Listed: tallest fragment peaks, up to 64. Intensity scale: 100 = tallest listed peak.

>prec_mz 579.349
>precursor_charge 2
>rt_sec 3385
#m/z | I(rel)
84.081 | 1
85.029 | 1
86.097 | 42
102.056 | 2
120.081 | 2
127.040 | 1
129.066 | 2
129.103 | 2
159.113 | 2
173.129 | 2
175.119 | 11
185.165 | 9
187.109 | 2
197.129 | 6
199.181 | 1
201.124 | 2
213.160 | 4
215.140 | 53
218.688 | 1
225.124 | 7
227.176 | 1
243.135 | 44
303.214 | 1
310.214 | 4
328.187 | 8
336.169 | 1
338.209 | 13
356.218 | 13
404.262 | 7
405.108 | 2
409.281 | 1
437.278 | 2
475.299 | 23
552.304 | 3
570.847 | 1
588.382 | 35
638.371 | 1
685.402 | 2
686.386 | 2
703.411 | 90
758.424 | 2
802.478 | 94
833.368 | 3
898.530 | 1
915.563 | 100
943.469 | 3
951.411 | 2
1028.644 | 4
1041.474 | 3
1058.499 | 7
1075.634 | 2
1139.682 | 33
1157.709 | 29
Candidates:
1. EIIVDIATKR, almost certain, 99%
Modifications: none | Formula: C51H92N14O16 | Explained intensity: 83% | Species: Homo sapiens | Measured neutral mass: 1156.683 Da | Stretches of unproven order: none
Fragment assignments: 84.081 imm K-NH3, 86.097 imm L/I, 102.056 a1, 175.119 y1, 185.165 internal IV-CO, 199.181 internal II-CO, 213.160 internal IV, 215.140 a2, 225.124 b2-H2O, 227.176 internal II, 243.135 b2, 303.214 y2, 328.187 internal IVD, 338.209 b3-H2O, 356.218 b3, 404.262 y3, 437.278 b4-H2O, 475.299 y4, 552.304 b5-H2O, 588.382 y5, 685.402 y6-H2O, 686.386 y6-NH3, 703.411 y6, 802.478 y7, 898.530 y8-NH3, 915.563 y8, 1028.644 y9

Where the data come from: Species of origin: Homo sapiens. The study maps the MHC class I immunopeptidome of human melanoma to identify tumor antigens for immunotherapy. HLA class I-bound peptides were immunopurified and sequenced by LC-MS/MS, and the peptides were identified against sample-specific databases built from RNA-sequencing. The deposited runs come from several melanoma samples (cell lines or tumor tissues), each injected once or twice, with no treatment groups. Recorded for this sample: extract: MHC class I immunoprecipitated peptides. No protease step here; the peptides were measured undigested. The experiment used orbitrap as its mass spectrometer.